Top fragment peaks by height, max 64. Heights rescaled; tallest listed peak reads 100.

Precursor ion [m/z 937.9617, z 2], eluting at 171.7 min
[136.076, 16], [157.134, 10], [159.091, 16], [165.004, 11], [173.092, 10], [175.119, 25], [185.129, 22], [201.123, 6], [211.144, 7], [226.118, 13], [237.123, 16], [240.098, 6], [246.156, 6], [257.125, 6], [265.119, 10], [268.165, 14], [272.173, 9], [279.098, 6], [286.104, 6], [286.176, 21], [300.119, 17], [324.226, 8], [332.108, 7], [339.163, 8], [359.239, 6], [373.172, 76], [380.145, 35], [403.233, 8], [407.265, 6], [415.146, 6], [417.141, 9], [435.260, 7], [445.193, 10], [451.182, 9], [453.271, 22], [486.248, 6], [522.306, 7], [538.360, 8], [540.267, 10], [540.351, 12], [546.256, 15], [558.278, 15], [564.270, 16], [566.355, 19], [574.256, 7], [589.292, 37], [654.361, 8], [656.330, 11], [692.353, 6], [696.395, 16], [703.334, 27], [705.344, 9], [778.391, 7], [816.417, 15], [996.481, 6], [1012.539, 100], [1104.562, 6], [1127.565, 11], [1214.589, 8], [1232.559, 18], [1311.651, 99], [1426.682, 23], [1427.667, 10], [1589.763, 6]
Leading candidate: LATYDPSDPVLNPMWR
Conf.: very high
Also possible: none in contention
Chemical formula: C85H127N21O25S
Bond coverage: 11 of 15
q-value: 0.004
Neutral mass: 1873.909 Da
Peak assignments:
[136.076, 16] <Imm-Y>, [157.134, 10] <a2+>, [159.091, 16] <Imm-W>, [165.004, 11] <?>, [173.092, 10] <AT internal>, [175.119, 25] <y1+>, [185.129, 22] <b2+>, [201.123, 6] <?>, [211.144, 7] <?>, [226.118, 13] <?>, [237.123, 16] <TY-CO internal>, [240.098, 6] <?>, [246.156, 6] <?>, [257.125, 6] <?>, [265.119, 10] <TY internal>, [268.165, 14] <b3-H2O+>, [272.173, 9] <?>, [279.098, 6] <YD internal>, [286.104, 6] <?>, [286.176, 21] <b3+>, [300.119, 17] <DPS internal>, [324.226, 8] <?>, [332.108, 7] <?>, [339.163, 8] <?>, [359.239, 6] <?>, [373.172, 76] <?>, [380.145, 35] <TYD internal>, [403.233, 8] <?>, [407.265, 6] <?>, [415.146, 6] <DPSD internal>, [417.141, 9] <?>, [435.260, 7] <?>, [445.193, 10] <?>, [451.182, 9] <ATYD internal>, [453.271, 22] <?>, [486.248, 6] <?>, [522.306, 7] <?>, [538.360, 8] <?>, [540.267, 10] <?>, [540.351, 12] <?>, [546.256, 15] <b5-H2O+>, [558.278, 15] <?>, [564.270, 16] <b5+>, [566.355, 19] <?>, [574.256, 7] <?>, [589.292, 37] <y4+>, [654.361, 8] <?>, [656.330, 11] <y11++>, [692.353, 6] <?>, [696.395, 16] <?>, [703.334, 27] <y5+>, [705.344, 9] <?>, [778.391, 7] <?>, [816.417, 15] <y6+>, [996.481, 6] <?>, [1012.539, 100] <y8+>, [1104.562, 6] <?>, [1127.565, 11] <y9+>, [1214.589, 8] <y10+>, [1232.559, 18] <?>, [1311.651, 99] <y11+>, [1426.682, 23] <y12+>, [1427.667, 10] <?>, [1589.763, 6] <?>

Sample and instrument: Sample from Phormidium sp. OSCR. Cell pellets lysed in SDT buffer with bead beating and heating; FASP tryptic digestion; nanoLC on 50 cm PepMap C18 column, 260 min gradient, Q Exactive Plus Orbitrap; 13C/12C of peptides by Calis-p. Recorded for this sample: material: cell pellet; treatment: 13C-bicarbonate (2% 13C); setting: stirred photobioreactor, 16:8 h light:dark. Protease for the digest: trypsin. Which fragmentation method? HCD.